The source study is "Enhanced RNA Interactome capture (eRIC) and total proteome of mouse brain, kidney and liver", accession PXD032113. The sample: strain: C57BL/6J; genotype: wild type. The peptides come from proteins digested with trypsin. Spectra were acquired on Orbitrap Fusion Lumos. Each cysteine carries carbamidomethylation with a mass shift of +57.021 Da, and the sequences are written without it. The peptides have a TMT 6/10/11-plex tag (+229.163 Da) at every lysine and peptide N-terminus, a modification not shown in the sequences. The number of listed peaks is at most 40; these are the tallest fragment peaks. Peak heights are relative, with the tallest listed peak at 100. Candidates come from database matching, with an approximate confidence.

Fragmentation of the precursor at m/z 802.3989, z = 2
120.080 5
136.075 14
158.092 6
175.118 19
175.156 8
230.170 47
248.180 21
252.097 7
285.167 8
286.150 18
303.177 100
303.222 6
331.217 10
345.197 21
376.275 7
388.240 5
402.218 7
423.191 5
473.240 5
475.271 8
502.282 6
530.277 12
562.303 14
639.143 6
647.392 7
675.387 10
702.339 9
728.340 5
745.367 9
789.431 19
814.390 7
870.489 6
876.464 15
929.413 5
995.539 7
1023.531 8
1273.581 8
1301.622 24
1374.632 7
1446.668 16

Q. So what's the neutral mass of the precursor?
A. 1602.783 Da, i.e. (m/z − 1.00728) × 2.

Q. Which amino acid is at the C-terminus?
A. Residue: arginine (R).

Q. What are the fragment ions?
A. y_1 +R = 175.118, y_2 +Q = 303.177, y_5 +FYD = 728.340, y_7 +NS = 929.413, y_11 = 1273.581, b_1 +T = 331.217, b_2 +G = 388.240, b_3 +S = 475.271, b_4 +S = 562.303, b_5 +L = 675.387, b_6 +N = 789.431, b_7 +S = 876.464, b_8 +F = 1023.531, b_10 +YD = 1301.622, y_1-NH3 = 158.092, y_2-H2O = 285.167, y_2-NH3 = 286.150, a_1 = 303.222, a_5 = 647.392, a_8 = 995.539, immonium F = 120.080, immonium Y = 136.075, intact tag = 230.170

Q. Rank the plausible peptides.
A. TGSSLNSFYDQR, 0.99